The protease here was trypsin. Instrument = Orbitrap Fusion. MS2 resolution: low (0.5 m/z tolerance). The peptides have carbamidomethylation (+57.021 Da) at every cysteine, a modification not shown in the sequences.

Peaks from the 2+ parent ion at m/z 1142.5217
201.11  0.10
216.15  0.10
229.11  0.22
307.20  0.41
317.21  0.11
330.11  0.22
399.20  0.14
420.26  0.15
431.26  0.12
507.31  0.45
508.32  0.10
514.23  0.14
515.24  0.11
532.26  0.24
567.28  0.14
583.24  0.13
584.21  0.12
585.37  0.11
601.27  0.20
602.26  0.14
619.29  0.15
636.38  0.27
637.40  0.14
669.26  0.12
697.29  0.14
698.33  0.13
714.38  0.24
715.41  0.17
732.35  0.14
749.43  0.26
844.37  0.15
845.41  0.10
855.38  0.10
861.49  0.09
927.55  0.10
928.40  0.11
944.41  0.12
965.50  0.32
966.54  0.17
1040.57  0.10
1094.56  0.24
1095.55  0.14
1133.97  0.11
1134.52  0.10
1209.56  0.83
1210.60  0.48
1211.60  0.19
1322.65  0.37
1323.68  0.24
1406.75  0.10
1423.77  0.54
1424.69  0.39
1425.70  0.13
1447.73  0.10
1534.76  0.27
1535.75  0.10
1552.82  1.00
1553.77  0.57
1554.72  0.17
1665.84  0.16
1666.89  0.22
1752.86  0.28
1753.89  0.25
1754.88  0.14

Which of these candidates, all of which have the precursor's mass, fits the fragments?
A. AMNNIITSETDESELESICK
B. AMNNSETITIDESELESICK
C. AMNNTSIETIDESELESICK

C fits best. Ion types: b and y; matched: 14 for A, 16 for B and 22 for C.

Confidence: confident, 99%
Identified fragments:
* 307.20 = y2+
* 420.26 = y3+
* 507.31 = y4+
* 636.38 = y5+
* 749.43 = y6+
* 965.50 = y8+
* 1094.56 = y9+
* 1209.56 = y10+
* 1322.65 = y11+
* 1423.77 = y12+
* 1552.82 = y13+
* 1665.84 = y14+
* 1752.86 = y15+
* 927.55 = y16++
* 317.21 = b3+
* 431.26 = b4+
* 532.26 = b5+
* 619.29 = b6+
* 732.35 = b7+
* 1406.75 = b13+
* 1534.76 = y13-H2O+
* 514.23 = b5-H2O+
* 601.27 = b6-H2O+
* 714.38 = b7-H2O+
* 844.37 = b8-NH3+
* 944.41 = b9-H2O+
* 861.49 = b8+ or y7-NH3+
* 508.32 = y4+ isotope
* 637.40 = y5+ isotope
* 845.41 = b8-NH3+ isotope
* 966.54 = y8+ isotope
* 1095.55 = y9+ isotope
* 1210.60 = y10+ isotope
* 1323.68 = y11+ isotope
* 1424.69 = y12+ isotope
* 1553.77 = y13+ isotope
* 1753.89 = y15+ isotope